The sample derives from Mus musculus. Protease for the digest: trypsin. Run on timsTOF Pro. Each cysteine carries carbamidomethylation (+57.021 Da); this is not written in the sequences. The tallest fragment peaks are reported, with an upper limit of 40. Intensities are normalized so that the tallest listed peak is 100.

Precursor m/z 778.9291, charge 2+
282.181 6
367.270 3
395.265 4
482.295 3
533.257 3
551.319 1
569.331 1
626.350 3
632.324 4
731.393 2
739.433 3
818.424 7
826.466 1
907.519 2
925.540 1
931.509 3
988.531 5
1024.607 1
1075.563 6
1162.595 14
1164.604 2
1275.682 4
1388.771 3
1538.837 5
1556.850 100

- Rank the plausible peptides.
  PALISSGISVVEQEK
P(correct): 0.99
Next best: -

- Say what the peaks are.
  533.257 y4; 632.324 y5 +V; 731.393 y6 +V; 818.424 y7 +S; 931.509 y8 +I; 988.531 y9 +G; 1075.563 y10 +S; 1162.595 y11 +S; 1275.682 y12 +I; 1388.771 y13 +L; 282.181 b3 +PAL; 395.265 b4 +I; 482.295 b5 +S; 569.331 b6 +S; 626.350 b7 +G; 739.433 b8 +I; 826.466 b9 +S; 925.540 b10 +V; 1024.607 b11 +V; 551.319 b6-H2O; 907.519 b10-H2O; 367.270 a4; 1556.850 precursor

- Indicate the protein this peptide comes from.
  Gamma-enolase (Eno2, P17183), residues 75 to 89.

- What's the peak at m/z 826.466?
  That peak, m/z 826.466, is b9: the first 9 residues (PALISSGIS), charge 1+.

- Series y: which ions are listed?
  y4, y5, y6, y7, y8, y9, y10, y11, y12 and y13.